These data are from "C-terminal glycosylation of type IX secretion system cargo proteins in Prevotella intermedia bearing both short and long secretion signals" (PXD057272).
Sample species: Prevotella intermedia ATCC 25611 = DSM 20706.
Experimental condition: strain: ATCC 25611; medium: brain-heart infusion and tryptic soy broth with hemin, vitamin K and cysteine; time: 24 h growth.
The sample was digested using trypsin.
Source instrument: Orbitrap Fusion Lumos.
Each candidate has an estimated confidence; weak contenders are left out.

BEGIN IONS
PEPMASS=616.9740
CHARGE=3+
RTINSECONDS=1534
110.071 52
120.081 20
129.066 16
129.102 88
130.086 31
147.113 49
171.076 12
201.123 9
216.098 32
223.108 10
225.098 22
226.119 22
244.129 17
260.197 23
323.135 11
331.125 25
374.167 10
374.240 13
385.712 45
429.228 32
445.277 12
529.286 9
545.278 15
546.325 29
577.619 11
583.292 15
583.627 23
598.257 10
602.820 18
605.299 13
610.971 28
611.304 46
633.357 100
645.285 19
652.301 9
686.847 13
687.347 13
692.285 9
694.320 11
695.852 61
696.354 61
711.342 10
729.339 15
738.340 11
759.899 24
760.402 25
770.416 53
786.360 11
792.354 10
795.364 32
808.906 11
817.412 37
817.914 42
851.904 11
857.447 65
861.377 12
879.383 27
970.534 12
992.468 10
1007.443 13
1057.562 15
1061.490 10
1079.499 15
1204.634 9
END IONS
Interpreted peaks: 633.357: y6; 129.102: y1-H2O; 857.447: y8; 695.852: y13(2+); 696.354: y13(2+)+i; 770.416: y7; 110.071: Imm-H; 147.113: y1; 611.304: prec-NH3(3+); 385.712: y7(2+); 817.914: y15(2+)+i; 817.412: y15(2+); 795.364: b15(2+); 216.098: b2; 429.228: y8(2+); 130.086: y1-NH3; 546.325: y5; 610.971: prec-H2O(3+); 879.383: b8; 331.125: b3; 760.402: y14(2+)+i; 759.899: y14(2+); 583.627: y16(3+)+i; 260.197: y2; 225.098: internal SH; 120.081: Imm-F; 645.285: b6; 602.820: y11(2+); 244.129: internal DK; 545.278: y15(3+); 1079.499: b10; 1057.562: y10; 583.292: y16(3+); 729.339: b14-H2O(2+); 687.347: y13-H2O(2+)+i; 374.240: y3; 686.847: y13-H2O(2+); 861.377: b8-H2O; 970.534: y9; 445.277: y4; 808.906: y15-NH3(2+); 786.360: b15-H2O(2+); 738.340: b14(2+); 851.904: b16(2+); 792.354: b7; 1061.490: b10-H2O; 374.167: internal STAN; 992.468: b9; 652.301: b12(2+); 201.123: internal SL; 529.286: y10(2+); 1204.634: y11
Putative peptide: TNDKGEFSLSHSTANLK, probability 99%
Elemental formula: C78H125N23O29
Monoisotopic mass: 1847.9014 Da
Precursor error: -0.6 ppm
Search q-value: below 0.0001
Precursor neutral mass: 1847.900 Da
Order not fixed by the main ion series: G5-E6